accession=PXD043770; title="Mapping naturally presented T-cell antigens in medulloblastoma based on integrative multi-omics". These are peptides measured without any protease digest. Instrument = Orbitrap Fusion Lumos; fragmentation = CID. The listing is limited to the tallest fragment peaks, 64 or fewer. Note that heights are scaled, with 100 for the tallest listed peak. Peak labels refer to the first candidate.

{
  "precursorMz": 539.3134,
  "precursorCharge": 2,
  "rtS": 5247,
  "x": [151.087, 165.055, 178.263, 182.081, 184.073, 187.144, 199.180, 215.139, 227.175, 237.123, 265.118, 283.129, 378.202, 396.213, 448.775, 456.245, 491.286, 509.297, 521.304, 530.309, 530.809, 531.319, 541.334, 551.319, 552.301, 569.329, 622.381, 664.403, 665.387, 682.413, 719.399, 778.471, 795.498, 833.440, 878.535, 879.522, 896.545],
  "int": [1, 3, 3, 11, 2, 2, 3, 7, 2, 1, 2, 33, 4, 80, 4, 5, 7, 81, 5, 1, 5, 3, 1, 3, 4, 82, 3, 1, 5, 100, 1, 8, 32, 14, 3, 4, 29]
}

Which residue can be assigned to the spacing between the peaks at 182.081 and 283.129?
The difference is 101.048, which corresponds to threonine (T), residue mass 101.048.

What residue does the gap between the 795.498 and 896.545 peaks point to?
It works out to 101.047, which fits threonine (T) (residue mass 101.048).

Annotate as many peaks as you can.
* 182.081 = y1 +Y
* 283.129 = y2 +T
* 396.213 = y3 +L
* 509.297 = y4 +L
* 622.381 = y5 +I
* 227.175 = b2 +LL
* 456.245 = b4 +ND
* 569.329 = b5 +I
* 682.413 = b6 +L
* 795.498 = b7 +L
* 896.545 = b8 +T
* 265.118 = y2-H2O
* 378.202 = y3-H2O
* 491.286 = y4-H2O
* 719.399 = y6-H2O
* 833.440 = y7-H2O
* 551.319 = b5-H2O
* 552.301 = b5-NH3
* 664.403 = b6-H2O
* 665.387 = b6-NH3
* 778.471 = b7-NH3
* 878.535 = b8-H2O
* 879.522 = b8-NH3
* 199.180 = a2
* 541.334 = a5
* 530.309 = parent-H2O(2+)
* 187.144 = int. LT-CO
* 215.139 = int. LT

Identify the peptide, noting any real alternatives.
  LLNDILLTY (confidence 99%)